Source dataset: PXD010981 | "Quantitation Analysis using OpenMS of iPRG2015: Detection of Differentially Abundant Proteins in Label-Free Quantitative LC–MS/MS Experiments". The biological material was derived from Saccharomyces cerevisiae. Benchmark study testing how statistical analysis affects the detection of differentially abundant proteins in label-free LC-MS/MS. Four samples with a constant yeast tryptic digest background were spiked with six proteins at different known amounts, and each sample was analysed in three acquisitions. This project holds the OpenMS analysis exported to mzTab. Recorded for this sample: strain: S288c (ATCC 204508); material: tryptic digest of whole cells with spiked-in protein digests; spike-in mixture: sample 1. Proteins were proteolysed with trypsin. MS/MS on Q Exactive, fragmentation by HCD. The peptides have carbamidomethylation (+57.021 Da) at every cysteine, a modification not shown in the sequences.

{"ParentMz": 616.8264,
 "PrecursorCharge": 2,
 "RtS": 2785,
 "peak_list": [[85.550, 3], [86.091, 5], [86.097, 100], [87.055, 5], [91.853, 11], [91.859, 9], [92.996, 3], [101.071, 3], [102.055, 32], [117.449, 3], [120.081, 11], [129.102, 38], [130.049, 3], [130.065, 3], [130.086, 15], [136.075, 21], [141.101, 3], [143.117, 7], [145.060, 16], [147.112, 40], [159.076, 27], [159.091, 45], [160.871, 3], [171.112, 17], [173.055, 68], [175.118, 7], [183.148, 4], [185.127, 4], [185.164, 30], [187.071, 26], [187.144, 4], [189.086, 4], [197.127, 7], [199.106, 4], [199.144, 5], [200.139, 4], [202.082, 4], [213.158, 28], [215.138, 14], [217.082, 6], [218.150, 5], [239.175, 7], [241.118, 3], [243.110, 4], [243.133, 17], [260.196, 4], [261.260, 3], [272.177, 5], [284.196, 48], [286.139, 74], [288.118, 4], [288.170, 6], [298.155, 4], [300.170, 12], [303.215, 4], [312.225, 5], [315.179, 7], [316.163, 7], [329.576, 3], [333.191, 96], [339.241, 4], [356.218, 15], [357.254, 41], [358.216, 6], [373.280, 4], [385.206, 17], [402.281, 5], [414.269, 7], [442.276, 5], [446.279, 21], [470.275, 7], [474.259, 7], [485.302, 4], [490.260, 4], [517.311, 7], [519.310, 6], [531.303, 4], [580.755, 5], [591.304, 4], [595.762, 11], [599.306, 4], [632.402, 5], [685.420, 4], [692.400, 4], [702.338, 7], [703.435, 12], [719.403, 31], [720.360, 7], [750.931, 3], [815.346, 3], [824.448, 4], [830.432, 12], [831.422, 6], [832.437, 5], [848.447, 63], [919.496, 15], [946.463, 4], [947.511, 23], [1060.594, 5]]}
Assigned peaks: 147.112 = y1, 303.215 = y2, 402.281 = y3, 719.403 = y6, 848.447 = y7, 947.511 = y8, 474.259 = y8++, 1060.594 = y9, 173.055 = b1, 286.139 = b2, 385.206 = b3, 702.338 = b6, 129.102 = y1-H2O, 130.086 = y1-NH3, 830.432 = y7-H2O, 831.422 = y7-NH3, 145.060 = a1, 86.097 = Imm-L/I, 102.055 = Imm-E
Likeliest peptide: (+43.01)-ELVETSEVRK 0.90
Modifications: carbamylation on the N-terminus | Chemical formula: C51H89N15O20 | Monoisotopic mass: 1231.6408 Da | Error: -2.1 ppm | Matched intensity: 41% | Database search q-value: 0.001